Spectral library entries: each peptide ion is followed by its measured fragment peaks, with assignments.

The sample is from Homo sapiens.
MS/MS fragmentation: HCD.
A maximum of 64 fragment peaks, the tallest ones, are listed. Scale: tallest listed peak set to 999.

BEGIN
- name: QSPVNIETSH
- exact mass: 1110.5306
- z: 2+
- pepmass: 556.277
No.	Product m/z	rel_int	assignment
1	902.506	158
2	896.451	850	y8
3	700.333	688	y6
4	586.289	259	y5
5	547.271	662	prec-H2O++
6	516.005	123
7	473.202	274	y4
8	455.192	135	y4-H2O
9	448.732	253	y8++
10	440.225	164
11	395.759	142
12	344.161	276	y3
13	319.752	108
14	314.217	112
15	311.173	521	internal PVN
16	296.127	160	b3-NH3
17	279.639	106
18	243.111	264	y2
19	225.099	108	y2-H2O
20	216.100	199	b2
21	198.089	488	b2-H2O
22	197.130	169	internal PV
23	188.105	242	a2
24	171.161	104
25	171.078	567
26	170.094	468
27	169.135	644	internal PV-CO
28	156.078	999	y1
29	154.463	75
30	147.666	79
31	128.151	94
32	126.056	115
33	110.072	151	immonium H
END
Reliability: 99%

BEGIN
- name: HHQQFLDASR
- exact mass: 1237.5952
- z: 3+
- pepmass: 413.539
No.	Product m/z	rel_int	assignment
1	819.401	20	y7-NH3
2	713.326	40
3	712.318	20
4	708.365	204	y6
5	678.307	200	b5
6	661.285	65	b5-NH3
7	660.299	16	b5-H2O
8	650.314	24	a5
9	641.289	45
10	577.311	23
11	571.279	15
12	561.298	499	y5
13	548.302	19
14	543.285	17	y5-H2O
15	531.241	460	b4
16	514.213	16	b4-NH3
17	491.228	47
18	473.738	17	y8-H2O++
19	448.214	999	y4
20	431.188	19	y4-NH3
21	424.713	16
22	422.174	78
23	420.209	41
24	407.868	18
25	403.182	90	b3
26	402.245	17
27	394.183	17	internal HQQ
28	385.172	162	b3-H2O
29	376.171	15
30	359.175	18
31	339.658	118	b5++
32	333.187	481	y3
33	331.146	24	b5-NH3++
34	325.661	256
35	317.147	255
36	316.162	16	y3-NH3
37	308.634	59
38	301.140	124
39	275.124	309	b2
40	275.096	15
41	266.124	403	b4++
42	262.151	80	y2
43	258.097	88
44	257.611	48	b4-NH3++
45	252.127	231
46	247.131	18	a2
47	245.124	66	y2-NH3
48	243.613	44
49	240.098	15
50	233.164	43
51	210.608	246
52	202.095	63	b3++
53	175.119	155	y1
54	173.129	22
55	167.081	47
56	159.076	19	internal AS
57	158.092	24	y1-NH3
58	147.113	18
59	136.075	43
60	129.102	93
61	129.065	15
62	120.090	18
63	120.081	526	immonium F
64	110.071	99	immonium H
END
Reliability: 99%